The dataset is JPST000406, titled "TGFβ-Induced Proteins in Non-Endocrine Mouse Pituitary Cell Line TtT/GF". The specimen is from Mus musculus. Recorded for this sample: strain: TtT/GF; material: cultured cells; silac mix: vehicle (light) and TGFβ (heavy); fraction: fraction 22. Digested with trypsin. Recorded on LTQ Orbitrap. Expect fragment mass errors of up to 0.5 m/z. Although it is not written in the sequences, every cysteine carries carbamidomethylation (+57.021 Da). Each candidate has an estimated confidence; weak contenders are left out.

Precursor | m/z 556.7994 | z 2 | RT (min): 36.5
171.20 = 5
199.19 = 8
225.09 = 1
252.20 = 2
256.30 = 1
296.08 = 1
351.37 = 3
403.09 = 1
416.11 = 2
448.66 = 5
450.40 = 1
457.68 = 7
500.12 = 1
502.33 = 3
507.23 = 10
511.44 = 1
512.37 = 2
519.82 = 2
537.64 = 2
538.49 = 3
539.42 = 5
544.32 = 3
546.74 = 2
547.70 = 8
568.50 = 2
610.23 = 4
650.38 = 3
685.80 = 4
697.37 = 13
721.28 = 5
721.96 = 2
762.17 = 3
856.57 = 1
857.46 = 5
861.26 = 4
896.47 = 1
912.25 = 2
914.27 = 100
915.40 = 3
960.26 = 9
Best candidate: VVGCSCVVVK[Label:13C(6)], 99%
Calculated monoisotopic mass: 1111.5825 Da; Matched intensity: 77%; Backbone bonds with an ion: 8 of 9; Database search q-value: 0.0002; Source protein: Small ribosomal subunit protein eS12 (Rps12, P63323); Residues: 103-112; Neutral mass: 1111.584 Da; Stretches of unproven order: C6-V7
What each peak is: y2 252.20; y3 351.37; y5 610.23; y6 697.37; y7 857.46; y8 914.27; y8++ 457.68; y9++ 507.23; b2 199.19; b7 762.17; b8 861.26; b9 960.26; a2 171.20; p-H2O++ 547.70; y8 M+1 915.40